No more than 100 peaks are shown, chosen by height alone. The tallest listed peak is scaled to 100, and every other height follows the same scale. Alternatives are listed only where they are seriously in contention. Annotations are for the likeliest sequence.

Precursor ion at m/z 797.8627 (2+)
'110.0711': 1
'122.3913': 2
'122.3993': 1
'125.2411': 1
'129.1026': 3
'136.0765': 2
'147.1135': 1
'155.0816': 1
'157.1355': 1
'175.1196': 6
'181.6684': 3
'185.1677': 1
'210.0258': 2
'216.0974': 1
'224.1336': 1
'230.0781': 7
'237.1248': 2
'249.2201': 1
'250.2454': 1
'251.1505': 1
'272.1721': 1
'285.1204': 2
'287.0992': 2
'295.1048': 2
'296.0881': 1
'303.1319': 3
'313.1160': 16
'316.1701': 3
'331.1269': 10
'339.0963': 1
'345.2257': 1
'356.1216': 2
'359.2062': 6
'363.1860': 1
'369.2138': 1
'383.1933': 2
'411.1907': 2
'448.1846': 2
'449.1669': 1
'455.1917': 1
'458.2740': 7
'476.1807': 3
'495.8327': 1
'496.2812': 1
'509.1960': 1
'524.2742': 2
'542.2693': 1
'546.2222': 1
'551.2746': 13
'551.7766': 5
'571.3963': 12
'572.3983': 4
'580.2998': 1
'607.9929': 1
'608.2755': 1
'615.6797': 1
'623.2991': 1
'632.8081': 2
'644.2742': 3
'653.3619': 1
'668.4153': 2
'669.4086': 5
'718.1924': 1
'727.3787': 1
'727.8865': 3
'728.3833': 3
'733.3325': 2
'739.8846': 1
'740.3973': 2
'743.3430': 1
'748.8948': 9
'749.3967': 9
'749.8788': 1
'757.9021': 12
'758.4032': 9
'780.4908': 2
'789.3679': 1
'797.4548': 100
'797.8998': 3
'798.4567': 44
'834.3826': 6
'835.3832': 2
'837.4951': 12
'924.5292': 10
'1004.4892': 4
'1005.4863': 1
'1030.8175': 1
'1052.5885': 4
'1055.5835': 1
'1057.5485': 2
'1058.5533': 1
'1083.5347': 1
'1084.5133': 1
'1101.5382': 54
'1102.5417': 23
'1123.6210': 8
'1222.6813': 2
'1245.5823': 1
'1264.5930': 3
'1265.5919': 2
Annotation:
175.1196  y1
359.2062  y3
458.2740  y4
733.3325  y6
834.3826  y7
1004.4892  y9
1101.5382  y10
551.2746  y10++
632.8081  y11++
230.0781  b2
331.1269  b3
1083.5347  y10-H2O
1084.5133  y10-NH3
542.2693  y10-H2O++
313.1160  b3-H2O
476.1807  b4-H2O
743.3430  b7-H2O
303.1319  a3
155.0816  internal-PG
216.0974  internal-NT
369.2138  internal-PGLT
644.2742  internal-PGLTC[Carbamidomethyl]D
136.0765  imm. Y
551.7766  y10++ M+1
835.3832  y7 M+1
1005.4863  y9 M+1
1102.5417  y10 M+1
Possible peptides:
  DNTYPGLTC[Carbamidomethyl]DVPSR, 0.99
Mods: carbamidomethylation on C9; Calculated monoisotopic mass: 1593.7093 Da; Mass error: +1.0 ppm; Matched intensity: 36%; Bond coverage: 9 of 13; Order taken from the database: D1-N2, G6-L7, C9-D10, P12-S13
Another precursor seems to contribute: DNGSVAQSPAPGGLGIR (2+, m/z 798.41): b3 287.0992, y3 345.2257, y7 669.4086, y9 837.4951, y10 924.5292, y11 1052.5885, y12 1123.6210

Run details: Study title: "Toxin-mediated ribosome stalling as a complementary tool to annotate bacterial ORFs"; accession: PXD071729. Species of origin: Mycobacterium tuberculosis H37Rv. Proteins were digested with trypsin. Measurements were performed with Orbitrap Eclipse as the instrument.